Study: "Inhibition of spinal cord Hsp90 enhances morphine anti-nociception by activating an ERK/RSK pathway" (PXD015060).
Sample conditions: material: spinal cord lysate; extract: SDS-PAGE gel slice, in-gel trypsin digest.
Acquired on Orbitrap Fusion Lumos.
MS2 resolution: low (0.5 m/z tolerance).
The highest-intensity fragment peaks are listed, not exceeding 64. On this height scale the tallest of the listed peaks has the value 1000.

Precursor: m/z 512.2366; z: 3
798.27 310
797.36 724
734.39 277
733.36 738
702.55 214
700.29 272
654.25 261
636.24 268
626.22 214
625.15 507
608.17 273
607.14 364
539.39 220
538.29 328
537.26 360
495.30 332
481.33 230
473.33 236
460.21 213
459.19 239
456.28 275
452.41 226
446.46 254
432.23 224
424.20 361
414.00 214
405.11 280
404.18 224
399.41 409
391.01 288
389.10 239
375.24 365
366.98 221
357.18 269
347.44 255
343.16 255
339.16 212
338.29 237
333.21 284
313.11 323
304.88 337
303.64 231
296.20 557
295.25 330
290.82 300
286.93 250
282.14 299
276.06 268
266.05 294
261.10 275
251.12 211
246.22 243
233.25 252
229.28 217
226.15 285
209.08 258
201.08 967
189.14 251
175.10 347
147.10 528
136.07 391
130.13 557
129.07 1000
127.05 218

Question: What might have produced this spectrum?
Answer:
1. SAHQNSLPYNM[Oxidation]EK [confident, 99%]

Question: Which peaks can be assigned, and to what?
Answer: 147.10 y1, 276.06 y2, 537.26 y4, 700.29 y5, 797.36 y6, 399.41 y6(2+), 296.20 b3, 424.20 b4, 313.11 b6(2+), 129.07 y1-18, 136.07 imm(Y), 798.27 y6 13C

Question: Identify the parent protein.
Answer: Transport and Golgi organization protein 1 homolog (Mia3, Q8BI84), residues 942 to 954.

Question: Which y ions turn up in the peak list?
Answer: y1, y2, y4, y5 and y6.

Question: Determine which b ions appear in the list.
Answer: b3, b4 and b6.